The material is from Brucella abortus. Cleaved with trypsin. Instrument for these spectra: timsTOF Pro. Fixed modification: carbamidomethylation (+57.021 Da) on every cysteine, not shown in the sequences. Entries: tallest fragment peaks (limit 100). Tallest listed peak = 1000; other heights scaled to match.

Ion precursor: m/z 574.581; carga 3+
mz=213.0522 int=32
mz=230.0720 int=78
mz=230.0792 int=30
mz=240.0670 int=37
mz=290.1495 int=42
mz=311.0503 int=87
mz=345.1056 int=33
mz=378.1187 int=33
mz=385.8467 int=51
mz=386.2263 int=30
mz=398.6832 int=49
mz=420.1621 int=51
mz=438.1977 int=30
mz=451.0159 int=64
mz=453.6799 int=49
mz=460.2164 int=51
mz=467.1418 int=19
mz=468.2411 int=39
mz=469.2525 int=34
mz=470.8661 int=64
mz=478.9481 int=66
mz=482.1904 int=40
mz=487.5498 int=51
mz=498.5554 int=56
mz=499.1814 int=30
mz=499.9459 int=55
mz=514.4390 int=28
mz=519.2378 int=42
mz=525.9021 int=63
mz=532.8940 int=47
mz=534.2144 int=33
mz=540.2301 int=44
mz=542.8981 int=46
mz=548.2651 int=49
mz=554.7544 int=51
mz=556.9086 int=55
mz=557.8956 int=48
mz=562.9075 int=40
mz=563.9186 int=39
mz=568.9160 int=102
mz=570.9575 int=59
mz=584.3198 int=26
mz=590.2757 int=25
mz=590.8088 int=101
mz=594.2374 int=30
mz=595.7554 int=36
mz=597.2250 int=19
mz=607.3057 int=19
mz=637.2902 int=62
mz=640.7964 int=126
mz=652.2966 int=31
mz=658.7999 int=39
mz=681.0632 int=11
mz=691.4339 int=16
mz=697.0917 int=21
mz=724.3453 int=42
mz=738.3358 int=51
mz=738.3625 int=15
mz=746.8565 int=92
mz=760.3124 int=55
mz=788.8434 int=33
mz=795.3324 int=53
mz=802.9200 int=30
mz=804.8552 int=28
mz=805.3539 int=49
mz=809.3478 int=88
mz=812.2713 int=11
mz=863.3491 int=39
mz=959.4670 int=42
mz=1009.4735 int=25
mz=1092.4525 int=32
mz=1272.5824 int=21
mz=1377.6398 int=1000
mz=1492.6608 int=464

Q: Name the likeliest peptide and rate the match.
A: NDDPTAASRPYDEDR
P(correct): 0.99

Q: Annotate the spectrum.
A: 213.05 b2-17; 230.08 b2; 290.15 y2; 345.11 b3; 519.24 y8(2+); 534.21 y4; 554.75 y9(2+); 568.92 parent-17(3+); 584.32 int(PTAASR); 590.28 y10(2+); 597.23 b6-17; 640.80 y11(2+); 738.34 y13-17(2+); 1377.64 y12; 1492.66 y13